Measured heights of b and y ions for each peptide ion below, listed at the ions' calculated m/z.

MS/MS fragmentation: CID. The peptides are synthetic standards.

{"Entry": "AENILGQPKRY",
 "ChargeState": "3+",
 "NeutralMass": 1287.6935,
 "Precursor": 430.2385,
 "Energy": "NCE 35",
 "peakList": [
  {"mz": 182.08, "intensity": 18, "ion": "y1"},
  {"mz": 201.09, "intensity": 101, "ion": "b2"},
  {"mz": 282.17, "intensity": 8, "ion": "y4 2+"},
  {"mz": 315.13, "intensity": 36, "ion": "b3"},
  {"mz": 338.18, "intensity": 9, "ion": "y2"},
  {"mz": 346.20, "intensity": 11, "ion": "y5 2+"},
  {"mz": 374.71, "intensity": 112, "ion": "y6 2+"},
  {"mz": 431.25, "intensity": 1, "ion": "y7 2+"},
  {"mz": 466.28, "intensity": 2, "ion": "y3"},
  {"mz": 476.27, "intensity": 2, "ion": "b9 2+"},
  {"mz": 487.79, "intensity": 116, "ion": "y8 2+"},
  {"mz": 541.30, "intensity": 17, "ion": "b5"},
  {"mz": 544.81, "intensity": 1000, "ion": "y9 2+"},
  {"mz": 554.32, "intensity": 24, "ion": "b10 2+"},
  {"mz": 563.33, "intensity": 49, "ion": "y4"},
  {"mz": 598.32, "intensity": 2, "ion": "b6"},
  {"mz": 609.34, "intensity": 38, "ion": "y10 2+"},
  {"mz": 691.39, "intensity": 2, "ion": "y5"},
  {"mz": 726.38, "intensity": 1, "ion": "b7"},
  {"mz": 748.41, "intensity": 4, "ion": "y6"},
  {"mz": 861.49, "intensity": 2, "ion": "y7"}
]}

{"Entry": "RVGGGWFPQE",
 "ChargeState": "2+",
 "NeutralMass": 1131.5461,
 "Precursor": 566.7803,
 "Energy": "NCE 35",
 "peakList": [
  {"mz": 214.12, "intensity": 1, "ion": "b5 2+"},
  {"mz": 256.18, "intensity": 7, "ion": "b2"},
  {"mz": 276.12, "intensity": 18, "ion": "y2"},
  {"mz": 307.16, "intensity": 1, "ion": "b6 2+"},
  {"mz": 313.20, "intensity": 5, "ion": "b3"},
  {"mz": 370.22, "intensity": 5, "ion": "b4"},
  {"mz": 373.17, "intensity": 767, "ion": "y3"},
  {"mz": 380.70, "intensity": 8, "ion": "b7 2+"},
  {"mz": 427.24, "intensity": 7, "ion": "b5"},
  {"mz": 429.22, "intensity": 35, "ion": "b8 2+"},
  {"mz": 493.25, "intensity": 234, "ion": "b9 2+"},
  {"mz": 520.24, "intensity": 149, "ion": "y4"},
  {"mz": 613.32, "intensity": 166, "ion": "b6"},
  {"mz": 706.32, "intensity": 4, "ion": "y5"},
  {"mz": 760.39, "intensity": 1000, "ion": "b7"},
  {"mz": 763.34, "intensity": 5, "ion": "y6"},
  {"mz": 820.36, "intensity": 3, "ion": "y7"},
  {"mz": 857.44, "intensity": 18, "ion": "b8"},
  {"mz": 877.38, "intensity": 8, "ion": "y8"},
  {"mz": 976.45, "intensity": 1, "ion": "y9"},
  {"mz": 985.50, "intensity": 67, "ion": "b9"}
]}

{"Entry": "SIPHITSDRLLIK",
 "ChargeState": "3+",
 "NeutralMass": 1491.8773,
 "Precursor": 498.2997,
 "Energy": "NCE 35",
 "peakList": [
  {"mz": 147.11, "intensity": 1, "ion": "y1"},
  {"mz": 187.14, "intensity": 1, "ion": "y3 2+"},
  {"mz": 201.12, "intensity": 38, "ion": "b2"},
  {"mz": 218.12, "intensity": 1, "ion": "b4 2+"},
  {"mz": 260.20, "intensity": 1, "ion": "y2"},
  {"mz": 298.18, "intensity": 1, "ion": "b3"},
  {"mz": 321.74, "intensity": 3, "ion": "y5 2+"},
  {"mz": 325.19, "intensity": 1, "ion": "b6 2+"},
  {"mz": 368.70, "intensity": 1, "ion": "b7 2+"},
  {"mz": 373.28, "intensity": 1, "ion": "y3"},
  {"mz": 379.25, "intensity": 1, "ion": "y6 2+"},
  {"mz": 426.22, "intensity": 2, "ion": "b8 2+"},
  {"mz": 435.24, "intensity": 2, "ion": "b4"},
  {"mz": 473.29, "intensity": 5, "ion": "y8 2+"},
  {"mz": 486.36, "intensity": 7, "ion": "y4"},
  {"mz": 504.27, "intensity": 1, "ion": "b9 2+"},
  {"mz": 529.83, "intensity": 16, "ion": "y9 2+"},
  {"mz": 548.32, "intensity": 1, "ion": "b5"},
  {"mz": 560.81, "intensity": 1, "ion": "b10 2+"},
  {"mz": 598.36, "intensity": 17, "ion": "y10 2+"},
  {"mz": 617.35, "intensity": 7, "ion": "b11 2+"},
  {"mz": 642.47, "intensity": 4, "ion": "y5"},
  {"mz": 646.89, "intensity": 1000, "ion": "y11 2+"},
  {"mz": 649.37, "intensity": 3, "ion": "b6"},
  {"mz": 673.89, "intensity": 9, "ion": "b12 2+"},
  {"mz": 703.43, "intensity": 1, "ion": "y12 2+"},
  {"mz": 736.40, "intensity": 1, "ion": "b7"},
  {"mz": 757.49, "intensity": 1, "ion": "y6"},
  {"mz": 844.53, "intensity": 1, "ion": "y7"},
  {"mz": 851.43, "intensity": 1, "ion": "b8"},
  {"mz": 945.57, "intensity": 1, "ion": "y8"},
  {"mz": 1058.66, "intensity": 1, "ion": "y9"},
  {"mz": 1233.69, "intensity": 1, "ion": "b11"}
]}

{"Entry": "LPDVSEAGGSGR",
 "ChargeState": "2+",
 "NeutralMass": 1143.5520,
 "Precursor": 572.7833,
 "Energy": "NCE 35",
 "peakList": [
  {"mz": 175.12, "intensity": 6, "ion": "y1"},
  {"mz": 211.14, "intensity": 23, "ion": "b2"},
  {"mz": 232.14, "intensity": 11, "ion": "y2"},
  {"mz": 317.15, "intensity": 25, "ion": "y7 2+"},
  {"mz": 319.17, "intensity": 20, "ion": "y3"},
  {"mz": 326.17, "intensity": 94, "ion": "b3"},
  {"mz": 360.67, "intensity": 6, "ion": "y8 2+"},
  {"mz": 376.19, "intensity": 60, "ion": "y4"},
  {"mz": 410.20, "intensity": 3, "ion": "y9 2+"},
  {"mz": 425.24, "intensity": 139, "ion": "b4"},
  {"mz": 433.22, "intensity": 230, "ion": "y5"},
  {"mz": 467.71, "intensity": 8, "ion": "y10 2+"},
  {"mz": 504.25, "intensity": 244, "ion": "y6"},
  {"mz": 512.27, "intensity": 45, "ion": "b5"},
  {"mz": 516.24, "intensity": 1000, "ion": "y11 2+"},
  {"mz": 633.30, "intensity": 162, "ion": "y7"},
  {"mz": 641.31, "intensity": 54, "ion": "b6"},
  {"mz": 712.35, "intensity": 52, "ion": "b7"},
  {"mz": 720.33, "intensity": 637, "ion": "y8"},
  {"mz": 769.37, "intensity": 15, "ion": "b8"},
  {"mz": 819.40, "intensity": 141, "ion": "y9"},
  {"mz": 826.39, "intensity": 9, "ion": "b9"},
  {"mz": 913.43, "intensity": 4, "ion": "b10"},
  {"mz": 934.42, "intensity": 258, "ion": "y10"},
  {"mz": 970.45, "intensity": 3, "ion": "b11"},
  {"mz": 1031.48, "intensity": 51, "ion": "y11"}
]}

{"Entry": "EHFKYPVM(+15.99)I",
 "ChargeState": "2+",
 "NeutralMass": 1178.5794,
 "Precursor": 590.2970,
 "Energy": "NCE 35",
 "peakList": [
  {"mz": 267.11, "intensity": 349, "ion": "b2"},
  {"mz": 279.14, "intensity": 430, "ion": "y2"},
  {"mz": 353.17, "intensity": 70, "ion": "b5 2+"},
  {"mz": 378.21, "intensity": 64, "ion": "y3"},
  {"mz": 383.71, "intensity": 58, "ion": "y6 2+"},
  {"mz": 414.18, "intensity": 315, "ion": "b3"},
  {"mz": 451.23, "intensity": 160, "ion": "b7 2+"},
  {"mz": 457.25, "intensity": 209, "ion": "y7 2+"},
  {"mz": 475.26, "intensity": 708, "ion": "y4"},
  {"mz": 524.75, "intensity": 1000, "ion": "b8 2+"},
  {"mz": 525.78, "intensity": 448, "ion": "y8 2+"},
  {"mz": 542.27, "intensity": 196, "ion": "b4"},
  {"mz": 638.32, "intensity": 354, "ion": "y5"},
  {"mz": 705.34, "intensity": 114, "ion": "b5"},
  {"mz": 766.42, "intensity": 589, "ion": "y6"},
  {"mz": 802.39, "intensity": 22, "ion": "b6"},
  {"mz": 901.46, "intensity": 224, "ion": "b7"},
  {"mz": 913.49, "intensity": 952, "ion": "y7"},
  {"mz": 1048.49, "intensity": 43, "ion": "b8"},
  {"mz": 1050.54, "intensity": 18, "ion": "y8"}
]}

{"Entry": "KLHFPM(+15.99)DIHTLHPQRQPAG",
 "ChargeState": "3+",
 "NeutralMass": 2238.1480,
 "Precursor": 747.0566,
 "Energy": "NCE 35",
 "peakList": [
  {"mz": 242.19, "intensity": 26, "ion": "b2"},
  {"mz": 244.13, "intensity": 37, "ion": "y3"},
  {"mz": 312.19, "intensity": 16, "ion": "b5 2+"},
  {"mz": 372.19, "intensity": 28, "ion": "y4"},
  {"mz": 377.20, "intensity": 53, "ion": "y7 2+"},
  {"mz": 379.25, "intensity": 73, "ion": "b3"},
  {"mz": 443.22, "intensity": 29, "ion": "b7 2+"},
  {"mz": 502.28, "intensity": 44, "ion": "y9 2+"},
  {"mz": 526.31, "intensity": 198, "ion": "b4"},
  {"mz": 528.29, "intensity": 69, "ion": "y5"},
  {"mz": 552.80, "intensity": 136, "ion": "y10 2+"},
  {"mz": 568.29, "intensity": 56, "ion": "b9 2+"},
  {"mz": 618.81, "intensity": 125, "ion": "b10 2+"},
  {"mz": 621.33, "intensity": 114, "ion": "y11 2+"},
  {"mz": 623.37, "intensity": 86, "ion": "b5"},
  {"mz": 656.35, "intensity": 86, "ion": "y6"},
  {"mz": 675.36, "intensity": 161, "ion": "b11 2+"},
  {"mz": 677.87, "intensity": 609, "ion": "y12 2+"},
  {"mz": 735.38, "intensity": 293, "ion": "y13 2+"},
  {"mz": 753.40, "intensity": 465, "ion": "y7"},
  {"mz": 770.40, "intensity": 23, "ion": "b6"},
  {"mz": 792.41, "intensity": 11, "ion": "b13 2+"},
  {"mz": 808.90, "intensity": 32, "ion": "y14 2+"},
  {"mz": 856.44, "intensity": 46, "ion": "b14 2+"},
  {"mz": 857.43, "intensity": 1000, "ion": "y15 2+"},
  {"mz": 885.43, "intensity": 237, "ion": "b7"},
  {"mz": 890.46, "intensity": 257, "ion": "y8"},
  {"mz": 930.96, "intensity": 480, "ion": "y16 2+"},
  {"mz": 934.49, "intensity": 73, "ion": "b15 2+"},
  {"mz": 998.51, "intensity": 180, "ion": "b8"},
  {"mz": 998.52, "intensity": 180, "ion": "b16 2+"},
  {"mz": 999.49, "intensity": 277, "ion": "y17 2+"},
  {"mz": 1003.54, "intensity": 110, "ion": "y9"},
  {"mz": 1056.03, "intensity": 63, "ion": "y18 2+"},
  {"mz": 1082.57, "intensity": 11, "ion": "b18 2+"},
  {"mz": 1104.59, "intensity": 45, "ion": "y10"},
  {"mz": 1135.57, "intensity": 24, "ion": "b9"},
  {"mz": 1236.62, "intensity": 29, "ion": "b10"},
  {"mz": 1241.65, "intensity": 14, "ion": "y11"},
  {"mz": 1349.70, "intensity": 33, "ion": "b11"},
  {"mz": 1354.73, "intensity": 14, "ion": "y12"},
  {"mz": 1486.76, "intensity": 2, "ion": "b12"},
  {"mz": 1713.85, "intensity": 2, "ion": "y15"}
]}

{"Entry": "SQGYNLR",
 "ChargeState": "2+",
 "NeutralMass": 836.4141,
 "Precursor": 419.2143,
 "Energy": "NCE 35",
 "peakList": [
  {"mz": 175.12, "intensity": 21, "ion": "y1"},
  {"mz": 216.10, "intensity": 375, "ion": "b2"},
  {"mz": 273.12, "intensity": 37, "ion": "b3"},
  {"mz": 283.16, "intensity": 1, "ion": "y4 2+"},
  {"mz": 288.20, "intensity": 21, "ion": "y2"},
  {"mz": 311.67, "intensity": 2, "ion": "y5 2+"},
  {"mz": 375.70, "intensity": 39, "ion": "y6 2+"},
  {"mz": 402.25, "intensity": 268, "ion": "y3"},
  {"mz": 436.18, "intensity": 15, "ion": "b4"},
  {"mz": 550.23, "intensity": 6, "ion": "b5"},
  {"mz": 565.31, "intensity": 60, "ion": "y4"},
  {"mz": 622.33, "intensity": 1000, "ion": "y5"},
  {"mz": 663.31, "intensity": 8, "ion": "b6"},
  {"mz": 750.39, "intensity": 1, "ion": "y6"}
]}

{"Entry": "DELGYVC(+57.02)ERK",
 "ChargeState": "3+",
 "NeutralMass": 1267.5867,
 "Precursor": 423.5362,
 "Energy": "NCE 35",
 "peakList": [
  {"mz": 147.11, "intensity": 71, "ion": "y1"},
  {"mz": 152.11, "intensity": 5, "ion": "y2 2+"},
  {"mz": 245.08, "intensity": 271, "ion": "b2"},
  {"mz": 296.65, "intensity": 25, "ion": "y4 2+"},
  {"mz": 303.21, "intensity": 31, "ion": "y2"},
  {"mz": 346.18, "intensity": 46, "ion": "y5 2+"},
  {"mz": 358.16, "intensity": 103, "ion": "b3"},
  {"mz": 415.18, "intensity": 317, "ion": "b4"},
  {"mz": 427.71, "intensity": 14, "ion": "y6 2+"},
  {"mz": 432.26, "intensity": 23, "ion": "y3"},
  {"mz": 456.22, "intensity": 773, "ion": "y7 2+"},
  {"mz": 512.77, "intensity": 1000, "ion": "y8 2+"},
  {"mz": 561.75, "intensity": 104, "ion": "b9 2+"},
  {"mz": 577.29, "intensity": 39, "ion": "y9 2+"},
  {"mz": 578.25, "intensity": 19, "ion": "b5"},
  {"mz": 592.29, "intensity": 36, "ion": "y4"},
  {"mz": 677.31, "intensity": 9, "ion": "b6"},
  {"mz": 691.36, "intensity": 9, "ion": "y5"},
  {"mz": 837.34, "intensity": 2, "ion": "b7"},
  {"mz": 854.42, "intensity": 1, "ion": "y6"},
  {"mz": 911.44, "intensity": 1, "ion": "y7"},
  {"mz": 966.39, "intensity": 1, "ion": "b8"},
  {"mz": 1024.52, "intensity": 1, "ion": "y8"}
]}

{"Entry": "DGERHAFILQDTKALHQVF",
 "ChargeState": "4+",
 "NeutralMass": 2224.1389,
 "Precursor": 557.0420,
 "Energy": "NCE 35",
 "peakList": [
  {"mz": 166.09, "intensity": 47, "ion": "y1"},
  {"mz": 173.06, "intensity": 2, "ion": "b2"},
  {"mz": 199.09, "intensity": 8, "ion": "b5 3+"},
  {"mz": 265.15, "intensity": 62, "ion": "y2"},
  {"mz": 298.13, "intensity": 43, "ion": "b5 2+"},
  {"mz": 302.10, "intensity": 6, "ion": "b3"},
  {"mz": 309.49, "intensity": 2, "ion": "b8 3+"},
  {"mz": 315.18, "intensity": 3, "ion": "y8 3+"},
  {"mz": 322.18, "intensity": 15, "ion": "y5 2+"},
  {"mz": 333.65, "intensity": 105, "ion": "b6 2+"},
  {"mz": 347.18, "intensity": 3, "ion": "b9 3+"},
  {"mz": 353.53, "intensity": 4, "ion": "y9 3+"},
  {"mz": 389.87, "intensity": 191, "ion": "b10 3+"},
  {"mz": 393.21, "intensity": 100, "ion": "y3"},
  {"mz": 396.21, "intensity": 7, "ion": "y10 3+"},
  {"mz": 407.19, "intensity": 188, "ion": "b7 2+"},
  {"mz": 421.75, "intensity": 35, "ion": "y7 2+"},
  {"mz": 428.21, "intensity": 23, "ion": "b11 3+"},
  {"mz": 433.91, "intensity": 14, "ion": "y11 3+"},
  {"mz": 458.20, "intensity": 39, "ion": "b4"},
  {"mz": 463.73, "intensity": 546, "ion": "b8 2+"},
  {"mz": 471.60, "intensity": 27, "ion": "y12 3+"},
  {"mz": 472.27, "intensity": 1000, "ion": "y8 2+"},
  {"mz": 504.59, "intensity": 125, "ion": "b13 3+"},
  {"mz": 520.27, "intensity": 261, "ion": "b9 2+"},
  {"mz": 520.62, "intensity": 261, "ion": "y13 3+"},
  {"mz": 528.27, "intensity": 926, "ion": "b14 3+"},
  {"mz": 529.79, "intensity": 94, "ion": "y9 2+"},
  {"mz": 544.30, "intensity": 26, "ion": "y14 3+"},
  {"mz": 565.97, "intensity": 25, "ion": "b15 3+"},
  {"mz": 584.30, "intensity": 337, "ion": "b10 2+"},
  {"mz": 593.81, "intensity": 35, "ion": "y10 2+"},
  {"mz": 595.26, "intensity": 94, "ion": "b5"},
  {"mz": 641.81, "intensity": 898, "ion": "b11 2+"},
  {"mz": 642.02, "intensity": 898, "ion": "y16 3+"},
  {"mz": 650.36, "intensity": 139, "ion": "y11 2+"},
  {"mz": 654.34, "intensity": 511, "ion": "b17 3+"},
  {"mz": 666.30, "intensity": 106, "ion": "b6"},
  {"mz": 687.36, "intensity": 219, "ion": "b18 3+"},
  {"mz": 692.34, "intensity": 117, "ion": "b12 2+"},
  {"mz": 706.90, "intensity": 167, "ion": "y12 2+"},
  {"mz": 714.39, "intensity": 78, "ion": "y6"},
  {"mz": 756.38, "intensity": 23, "ion": "b13 2+"},
  {"mz": 780.43, "intensity": 64, "ion": "y13 2+"},
  {"mz": 791.90, "intensity": 24, "ion": "b14 2+"},
  {"mz": 813.36, "intensity": 60, "ion": "b7"},
  {"mz": 815.95, "intensity": 19, "ion": "y14 2+"},
  {"mz": 842.49, "intensity": 11, "ion": "y7"},
  {"mz": 848.44, "intensity": 21, "ion": "b15 2+"},
  {"mz": 884.48, "intensity": 4, "ion": "y15 2+"},
  {"mz": 916.97, "intensity": 89, "ion": "b16 2+"},
  {"mz": 926.45, "intensity": 75, "ion": "b8"},
  {"mz": 943.54, "intensity": 6, "ion": "y8"},
  {"mz": 1030.54, "intensity": 1, "ion": "b18 2+"},
  {"mz": 1039.53, "intensity": 28, "ion": "b9"},
  {"mz": 1058.56, "intensity": 6, "ion": "y9"},
  {"mz": 1167.59, "intensity": 3, "ion": "b10"},
  {"mz": 1186.62, "intensity": 1, "ion": "y10"},
  {"mz": 1282.62, "intensity": 1, "ion": "b11"},
  {"mz": 1299.71, "intensity": 1, "ion": "y11"},
  {"mz": 1383.67, "intensity": 1, "ion": "b12"}
]}

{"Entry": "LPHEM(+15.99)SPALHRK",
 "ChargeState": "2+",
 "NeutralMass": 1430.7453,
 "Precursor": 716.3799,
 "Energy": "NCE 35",
 "peakList": [
  {"mz": 211.14, "intensity": 1, "ion": "b2"},
  {"mz": 303.21, "intensity": 15, "ion": "y2"},
  {"mz": 348.20, "intensity": 10, "ion": "b3"},
  {"mz": 361.23, "intensity": 2, "ion": "y6 2+"},
  {"mz": 404.69, "intensity": 1, "ion": "b7 2+"},
  {"mz": 440.21, "intensity": 24, "ion": "b8 2+"},
  {"mz": 440.27, "intensity": 24, "ion": "y3"},
  {"mz": 477.25, "intensity": 26, "ion": "b4"},
  {"mz": 478.26, "intensity": 12, "ion": "y8 2+"},
  {"mz": 542.78, "intensity": 28, "ion": "y9 2+"},
  {"mz": 553.36, "intensity": 19, "ion": "y4"},
  {"mz": 611.31, "intensity": 1000, "ion": "y10 2+"},
  {"mz": 624.28, "intensity": 14, "ion": "b5"},
  {"mz": 624.39, "intensity": 14, "ion": "y5"},
  {"mz": 659.84, "intensity": 146, "ion": "y11 2+"},
  {"mz": 711.31, "intensity": 3, "ion": "b6"},
  {"mz": 721.45, "intensity": 22, "ion": "y6"},
  {"mz": 808.37, "intensity": 46, "ion": "b7"},
  {"mz": 808.48, "intensity": 46, "ion": "y7"},
  {"mz": 879.40, "intensity": 8, "ion": "b8"},
  {"mz": 955.51, "intensity": 61, "ion": "y8"},
  {"mz": 992.49, "intensity": 18, "ion": "b9"},
  {"mz": 1084.56, "intensity": 39, "ion": "y9"},
  {"mz": 1129.55, "intensity": 22, "ion": "b10"},
  {"mz": 1221.62, "intensity": 21, "ion": "y10"},
  {"mz": 1285.65, "intensity": 3, "ion": "b11"}
]}

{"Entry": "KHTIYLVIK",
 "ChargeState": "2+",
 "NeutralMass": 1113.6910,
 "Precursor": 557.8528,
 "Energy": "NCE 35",
 "peakList": [
  {"mz": 260.20, "intensity": 17, "ion": "y2"},
  {"mz": 266.16, "intensity": 19, "ion": "b2"},
  {"mz": 318.21, "intensity": 1, "ion": "y5 2+"},
  {"mz": 322.18, "intensity": 1, "ion": "b5 2+"},
  {"mz": 359.27, "intensity": 5, "ion": "y3"},
  {"mz": 367.21, "intensity": 4, "ion": "b3"},
  {"mz": 378.72, "intensity": 1, "ion": "b6 2+"},
  {"mz": 425.28, "intensity": 1, "ion": "y7 2+"},
  {"mz": 428.26, "intensity": 4, "ion": "b7 2+"},
  {"mz": 472.35, "intensity": 12, "ion": "y4"},
  {"mz": 480.29, "intensity": 4, "ion": "b4"},
  {"mz": 484.80, "intensity": 474, "ion": "b8 2+"},
  {"mz": 493.81, "intensity": 1000, "ion": "y8 2+"},
  {"mz": 635.41, "intensity": 14, "ion": "y5"},
  {"mz": 643.36, "intensity": 4, "ion": "b5"},
  {"mz": 748.50, "intensity": 33, "ion": "y6"},
  {"mz": 756.44, "intensity": 4, "ion": "b6"},
  {"mz": 849.54, "intensity": 132, "ion": "y7"},
  {"mz": 855.51, "intensity": 19, "ion": "b7"},
  {"mz": 968.59, "intensity": 35, "ion": "b8"},
  {"mz": 986.60, "intensity": 97, "ion": "y8"}
]}